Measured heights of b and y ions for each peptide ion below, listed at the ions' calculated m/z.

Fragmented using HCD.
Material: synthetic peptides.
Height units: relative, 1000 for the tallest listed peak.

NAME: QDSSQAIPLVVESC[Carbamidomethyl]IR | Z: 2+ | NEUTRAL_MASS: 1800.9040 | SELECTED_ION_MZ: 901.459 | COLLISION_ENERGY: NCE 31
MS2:
{175.119, 271} "y1"
{244.093, 148} "b2"
{288.203, 19} "y2"
{331.125, 40} "b3"
{418.157, 82} "b4"
{535.266, 113} "y4"
{536.795, 4} "y9++"
{617.253, 112} "b6"
{664.308, 62} "y5"
{730.337, 82} "b7"
{736.401, 14} "y13++"
{763.377, 107} "y6"
{862.445, 90} "y7"
{940.473, 76} "b9"
{1039.542, 23} "b10"
{1072.582, 1000} "y9"
{1138.610, 55} "b11"
{1185.666, 144} "y10"
{1256.703, 106} "y11"
{1267.653, 14} "b12"
{1354.685, 9} "b13"
{1384.762, 28} "y12"
{1471.794, 5} "y13"
{1558.826, 6} "y14"
END

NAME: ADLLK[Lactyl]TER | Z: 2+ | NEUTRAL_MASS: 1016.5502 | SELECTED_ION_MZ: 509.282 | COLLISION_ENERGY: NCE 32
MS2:
{175.119, 447} "y1"
{187.071, 192} "b2"
{300.155, 363} "b3"
{303.166, 43} "y4++"
{304.162, 68} "y2"
{359.708, 99} "y5++"
{405.209, 411} "y3"
{413.239, 69} "b4"
{416.250, 62} "y6++"
{473.764, 4} "y7++"
{605.325, 1000} "y4"
{718.409, 638} "y5"
{831.493, 241} "y6"
{946.520, 76} "y7"
END

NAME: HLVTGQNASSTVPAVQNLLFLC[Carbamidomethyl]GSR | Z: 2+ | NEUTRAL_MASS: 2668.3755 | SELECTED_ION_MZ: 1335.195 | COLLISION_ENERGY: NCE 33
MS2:
{175.119, 120} "y1"
{251.150, 1000} "b2"
{262.151, 72} "y2"
{319.172, 83} "y3"
{350.219, 492} "b3"
{451.266, 154} "b4"
{479.203, 208} "y4"
{592.287, 213} "y5"
{636.346, 136} "b6"
{739.356, 148} "y6"
{750.389, 150} "b7"
{821.426, 141} "b8"
{852.440, 129} "y7"
{1079.567, 129} "y9"
{1195.607, 203} "b12"
{1207.625, 117} "y10"
{1306.694, 104} "y11"
{1474.783, 978} "y13"
{1573.852, 106} "y14"
END

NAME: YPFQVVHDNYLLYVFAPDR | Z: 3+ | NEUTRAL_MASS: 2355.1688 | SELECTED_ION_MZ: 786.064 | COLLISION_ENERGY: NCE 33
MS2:
{175.119, 743} "y1"
{261.123, 222} "b2"
{387.199, 196} "y3"
{408.192, 123} "b3"
{458.236, 307} "y4"
{493.740, 130} "b8++"
{536.250, 74} "b4"
{550.762, 722} "b9++"
{605.304, 826} "y5"
{632.293, 406} "b10++"
{688.835, 149} "b11++"
{704.373, 579} "y6"
{867.436, 1000} "y7"
{871.446, 67} "b7"
{974.999, 66} "y16++"
{980.520, 766} "y8"
{986.473, 72} "b8"
{1048.534, 683} "y17++"
{1093.604, 204} "y9"
{1100.516, 295} "b9"
{1263.579, 193} "b10"
{1370.710, 67} "y11"
{1376.663, 179} "b11"
{1489.747, 80} "b12"
END

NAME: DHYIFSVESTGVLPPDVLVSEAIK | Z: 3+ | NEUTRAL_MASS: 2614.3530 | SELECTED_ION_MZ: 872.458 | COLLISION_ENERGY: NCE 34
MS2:
{147.113, 186} "y1"
{253.093, 170} "b2"
{260.197, 62} "y2"
{416.156, 244} "b3"
{431.708, 27} "b7++"
{496.230, 43} "b8++"
{529.241, 172} "b4"
{535.808, 36} "y10++"
{547.309, 67} "y5"
{584.335, 547} "y11++"
{646.377, 55} "y6"
{676.309, 161} "b5"
{759.461, 88} "y7"
{763.341, 137} "b6"
{858.529, 65} "y8"
{862.409, 106} "b7"
{973.556, 56} "y9"
{991.452, 207} "b8"
{1070.609, 203} "y10"
{1078.484, 55} "b9"
{1167.662, 1000} "y11"
{1236.553, 177} "b11"
{1280.746, 123} "y12"
{1335.622, 160} "b12"
END

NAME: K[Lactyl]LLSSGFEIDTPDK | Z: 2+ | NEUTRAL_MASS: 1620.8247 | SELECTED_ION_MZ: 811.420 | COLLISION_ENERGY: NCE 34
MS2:
{147.113, 221} "y1"
{262.140, 90} "y2"
{314.207, 852} "b2"
{359.193, 564} "y3"
{427.292, 583} "b3"
{460.240, 512} "y4"
{514.324, 66} "b4"
{575.267, 299} "y5"
{688.351, 162} "y6"
{817.394, 138} "y7"
{964.462, 88} "y8"
{1021.484, 243} "y9"
{1108.516, 400} "y10"
{1195.548, 773} "y11"
{1308.632, 1000} "y12"
{1421.716, 178} "y13"
END

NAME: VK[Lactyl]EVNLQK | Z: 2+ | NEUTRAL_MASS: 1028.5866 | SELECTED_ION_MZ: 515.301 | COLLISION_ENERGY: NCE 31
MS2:
{147.113, 422} "y1"
{275.171, 185} "y2"
{300.192, 630} "b2"
{388.255, 127} "y3"
{429.234, 228} "b3"
{442.248, 6} "b7++"
{465.766, 300} "y7++"
{502.298, 156} "y4"
{528.303, 132} "b4"
{601.367, 239} "y5"
{642.346, 99} "b5"
{730.409, 1000} "y6"
{755.430, 32} "b6"
{930.525, 478} "y7"
END

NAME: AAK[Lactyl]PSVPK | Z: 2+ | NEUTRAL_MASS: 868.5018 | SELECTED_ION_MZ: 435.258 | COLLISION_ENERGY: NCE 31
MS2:
{143.081, 300} "b2"
{147.113, 95} "y1"
{244.166, 717} "y2"
{264.163, 16} "y5++"
{343.198, 536} "b3"
{364.221, 246} "y6++"
{399.740, 30} "y7++"
{430.266, 40} "y4"
{440.250, 11} "b4"
{527.319, 1000} "y5"
{626.351, 18} "b6"
{727.435, 222} "y6"
{798.472, 34} "y7"
END

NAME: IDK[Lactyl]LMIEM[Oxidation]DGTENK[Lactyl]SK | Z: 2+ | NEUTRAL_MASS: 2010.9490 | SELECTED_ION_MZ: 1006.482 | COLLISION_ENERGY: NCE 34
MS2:
{147.113, 60} "y1"
{229.118, 79} "b2"
{234.145, 72} "y2"
{429.234, 1000} "b3"
{434.261, 97} "y3"
{542.318, 141} "b4"
{548.304, 174} "y4"
{673.359, 93} "b5"
{677.346, 73} "y5"
{778.394, 33} "y6"
{835.416, 209} "y7"
{950.443, 116} "y8"
{1097.478, 69} "y9"
{1226.521, 205} "y10"
{1339.605, 147} "y11"
{1470.645, 148} "y12"
END

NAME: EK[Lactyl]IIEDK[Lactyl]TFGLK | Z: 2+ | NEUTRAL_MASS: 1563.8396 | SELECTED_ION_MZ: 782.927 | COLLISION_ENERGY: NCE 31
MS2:
{147.113, 254} "y1"
{260.197, 65} "y2"
{317.218, 122} "y3"
{330.166, 1000} "b2"
{383.229, 30} "y6++"
{443.250, 327} "b3"
{464.287, 218} "y4"
{551.287, 41} "b8++"
{556.334, 27} "b4"
{561.806, 7} "y9++"
{565.334, 297} "y5"
{618.348, 80} "y10++"
{685.377, 93} "b5"
{800.404, 6} "b6"
{880.477, 191} "y7"
{1009.520, 844} "y8"
{1122.604, 807} "y9"
{1235.688, 746} "y10"
END

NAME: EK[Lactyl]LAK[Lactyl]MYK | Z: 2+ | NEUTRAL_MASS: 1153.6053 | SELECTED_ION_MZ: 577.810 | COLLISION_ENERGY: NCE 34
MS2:
{147.113, 210} "y1"
{310.176, 363} "y2"
{330.166, 195} "b2"
{357.705, 6} "b5++"
{413.231, 23} "y6++"
{441.217, 412} "y3"
{443.250, 48} "b3"
{514.287, 10} "b4"
{641.333, 401} "y4"
{712.370, 904} "y5"
{714.403, 12} "b5"
{825.454, 1000} "y6"
{1025.570, 36} "y7"
END

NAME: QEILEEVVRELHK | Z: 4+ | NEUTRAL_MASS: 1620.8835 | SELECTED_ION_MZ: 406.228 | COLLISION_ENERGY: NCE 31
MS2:
{147.113, 773} "y1"
{258.108, 937} "b2"
{261.161, 45} "y6+++"
{284.172, 183} "y2"
{294.184, 257} "y7+++"
{341.703, 152} "y5++"
{371.193, 1000} "b3"
{391.238, 907} "y6++"
{440.772, 691} "y7++"
{484.277, 393} "b4"
{505.293, 959} "y8++"
{548.803, 32} "b9++"
{569.814, 528} "y9++"
{613.319, 172} "b5"
{613.325, 172} "b10++"
{626.356, 203} "y10++"
{682.399, 31} "y5"
{682.898, 11} "y11++"
{742.362, 11} "b6"
{781.468, 77} "y6"
{880.536, 7} "y7"
{1009.579, 14} "y8"
END

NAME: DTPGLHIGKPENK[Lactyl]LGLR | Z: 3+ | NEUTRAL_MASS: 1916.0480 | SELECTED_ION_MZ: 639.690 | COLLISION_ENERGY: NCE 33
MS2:
{175.119, 193} "y1"
{217.082, 199} "b2"
{288.203, 20} "y2"
{345.224, 172} "y3"
{371.156, 77} "b4"
{458.309, 241} "y4"
{484.240, 25} "b5"
{499.785, 506} "y8++"
{563.833, 49} "y9++"
{592.343, 317} "y10++"
{621.299, 50} "b6"
{648.885, 347} "y11++"
{658.425, 127} "y5"
{717.415, 591} "y12++"
{734.383, 29} "b7"
{772.468, 315} "y6"
{773.957, 92} "y13++"
{802.468, 275} "y14++"
{850.994, 777} "y15++"
{901.510, 165} "y7"
{901.518, 165} "y16++"
{919.500, 19} "b9"
{998.563, 1000} "y8"
{1126.658, 79} "y9"
{1183.679, 551} "y10"
{1296.763, 176} "y11"
END